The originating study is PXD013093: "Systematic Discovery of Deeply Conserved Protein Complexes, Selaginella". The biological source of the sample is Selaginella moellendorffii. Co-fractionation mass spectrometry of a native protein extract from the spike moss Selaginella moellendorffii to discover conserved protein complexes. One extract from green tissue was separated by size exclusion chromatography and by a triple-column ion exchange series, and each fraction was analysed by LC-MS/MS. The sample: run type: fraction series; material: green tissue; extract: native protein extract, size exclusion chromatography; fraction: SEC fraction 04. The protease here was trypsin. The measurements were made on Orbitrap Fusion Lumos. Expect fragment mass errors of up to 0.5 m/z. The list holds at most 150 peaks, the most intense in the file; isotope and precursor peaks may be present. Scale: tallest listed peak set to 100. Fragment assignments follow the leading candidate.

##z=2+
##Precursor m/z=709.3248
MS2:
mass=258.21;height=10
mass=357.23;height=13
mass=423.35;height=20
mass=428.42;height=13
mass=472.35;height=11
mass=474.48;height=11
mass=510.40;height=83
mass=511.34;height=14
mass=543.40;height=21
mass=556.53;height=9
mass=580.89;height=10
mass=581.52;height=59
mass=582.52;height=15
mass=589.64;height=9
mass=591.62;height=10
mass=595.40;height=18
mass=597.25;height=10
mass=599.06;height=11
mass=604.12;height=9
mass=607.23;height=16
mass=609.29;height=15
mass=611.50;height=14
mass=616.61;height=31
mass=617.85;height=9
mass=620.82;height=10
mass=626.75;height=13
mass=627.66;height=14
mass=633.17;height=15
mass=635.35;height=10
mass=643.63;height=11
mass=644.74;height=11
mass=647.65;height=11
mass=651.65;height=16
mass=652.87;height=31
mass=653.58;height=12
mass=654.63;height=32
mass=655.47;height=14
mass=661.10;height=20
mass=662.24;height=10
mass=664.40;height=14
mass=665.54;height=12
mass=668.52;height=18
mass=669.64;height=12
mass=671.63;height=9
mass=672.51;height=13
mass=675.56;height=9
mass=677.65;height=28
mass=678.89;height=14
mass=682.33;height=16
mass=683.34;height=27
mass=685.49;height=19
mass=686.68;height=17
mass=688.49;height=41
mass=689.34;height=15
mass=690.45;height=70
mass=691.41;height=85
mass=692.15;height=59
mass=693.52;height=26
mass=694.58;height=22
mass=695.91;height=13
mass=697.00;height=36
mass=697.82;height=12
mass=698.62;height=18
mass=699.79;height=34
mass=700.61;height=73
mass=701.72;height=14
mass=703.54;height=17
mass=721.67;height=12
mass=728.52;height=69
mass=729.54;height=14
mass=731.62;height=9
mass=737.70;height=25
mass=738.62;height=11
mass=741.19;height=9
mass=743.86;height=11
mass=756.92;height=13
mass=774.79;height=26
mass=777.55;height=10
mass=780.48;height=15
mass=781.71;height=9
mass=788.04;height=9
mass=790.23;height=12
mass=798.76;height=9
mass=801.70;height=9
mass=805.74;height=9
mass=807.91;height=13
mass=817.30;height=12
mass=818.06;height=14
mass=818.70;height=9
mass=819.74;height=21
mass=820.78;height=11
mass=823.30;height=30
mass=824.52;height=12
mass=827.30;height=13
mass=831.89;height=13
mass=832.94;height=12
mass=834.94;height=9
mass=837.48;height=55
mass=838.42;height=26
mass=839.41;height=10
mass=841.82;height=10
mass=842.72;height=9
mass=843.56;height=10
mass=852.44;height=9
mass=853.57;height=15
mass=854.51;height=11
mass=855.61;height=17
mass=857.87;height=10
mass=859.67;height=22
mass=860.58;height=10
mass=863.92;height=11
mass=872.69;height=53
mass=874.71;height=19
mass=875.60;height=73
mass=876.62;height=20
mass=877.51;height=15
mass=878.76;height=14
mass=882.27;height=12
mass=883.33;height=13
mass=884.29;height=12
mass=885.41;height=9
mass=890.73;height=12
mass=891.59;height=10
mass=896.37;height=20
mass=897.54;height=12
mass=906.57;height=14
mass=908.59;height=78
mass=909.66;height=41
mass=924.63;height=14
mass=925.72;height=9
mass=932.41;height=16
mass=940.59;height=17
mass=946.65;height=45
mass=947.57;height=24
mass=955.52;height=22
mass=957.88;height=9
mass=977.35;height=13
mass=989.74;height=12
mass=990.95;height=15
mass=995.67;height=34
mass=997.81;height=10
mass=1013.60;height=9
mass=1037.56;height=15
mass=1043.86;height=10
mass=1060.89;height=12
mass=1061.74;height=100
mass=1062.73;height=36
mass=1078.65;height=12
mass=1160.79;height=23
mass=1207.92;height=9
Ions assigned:
ion	m/z
y3 +TM[Oxidation]R	423.35
y4 +S	510.40
y5 +A	581.52
y6 +F	728.52
y7 +F	875.60
y8 +A	946.65
y9 +D	1061.74
y10 +V	1160.79
y11^2 +A	616.61
b3 +DAA	258.21
b5 +VD	472.35
b6 +A	543.40
b7 +F	690.45
b8 +F	837.48
b9 +A	908.59
b10 +S	995.67
b7-18	672.51
b11-18	1078.65
prec-18^2	700.61
y4+i	511.34
y5+i	582.52
y6+i	729.54
b8+i	838.42
y7+i	876.62
b9+i	909.66
y8+i	947.57
y9+i	1062.73
Rank 1: DAAVDAFFASTM[Oxidation]R - 0.99
Mods: oxidation on M12
Calculated mass: 1416.6344 Da
Explained intensity: 36%
Cleavages seen: 9 of 12
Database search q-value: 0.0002
Observed mass: 1416.635 Da
Order taken from the database: D1-A2, T11-R13